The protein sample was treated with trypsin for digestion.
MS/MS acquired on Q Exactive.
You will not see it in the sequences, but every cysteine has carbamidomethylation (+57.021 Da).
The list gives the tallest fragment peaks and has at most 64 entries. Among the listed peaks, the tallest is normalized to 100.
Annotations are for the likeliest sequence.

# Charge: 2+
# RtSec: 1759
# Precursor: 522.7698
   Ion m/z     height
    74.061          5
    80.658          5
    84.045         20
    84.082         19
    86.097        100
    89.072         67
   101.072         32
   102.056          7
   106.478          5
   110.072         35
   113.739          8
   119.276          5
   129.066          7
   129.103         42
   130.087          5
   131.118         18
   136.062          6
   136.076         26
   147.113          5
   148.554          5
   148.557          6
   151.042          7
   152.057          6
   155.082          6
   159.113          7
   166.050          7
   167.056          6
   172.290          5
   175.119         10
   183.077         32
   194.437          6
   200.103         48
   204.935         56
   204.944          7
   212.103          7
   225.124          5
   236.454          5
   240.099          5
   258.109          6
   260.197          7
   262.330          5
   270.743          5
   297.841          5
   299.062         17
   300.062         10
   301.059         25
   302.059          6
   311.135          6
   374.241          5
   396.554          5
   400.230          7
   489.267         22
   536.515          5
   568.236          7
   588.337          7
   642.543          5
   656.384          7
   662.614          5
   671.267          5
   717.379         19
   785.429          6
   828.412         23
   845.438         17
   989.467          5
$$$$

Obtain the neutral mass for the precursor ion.
Neutral mass = 2 × (m/z − 1.00728) = 1043.525 Da.

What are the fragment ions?
147.113 = y1, 260.197 = y2, 374.241 = y3, 489.267 = y4, 588.337 = y5, 717.379 = y6, 845.438 = y7, 200.103 = b2, 129.103 = y1-H2O, 130.087 = y1-NH3, 828.412 = y7-NH3, 183.077 = b2-NH3, 311.135 = b3-NH3, 84.045 = imm E-H2O, 84.082 = imm K-NH3, 86.097 = imm L/I, 101.072 = imm Q, 102.056 = imm E

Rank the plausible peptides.
AQQEVDNLK, confident

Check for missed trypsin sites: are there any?
No site was missed.

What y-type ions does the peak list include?
y1, y2, y3, y4, y5, y6 and y7.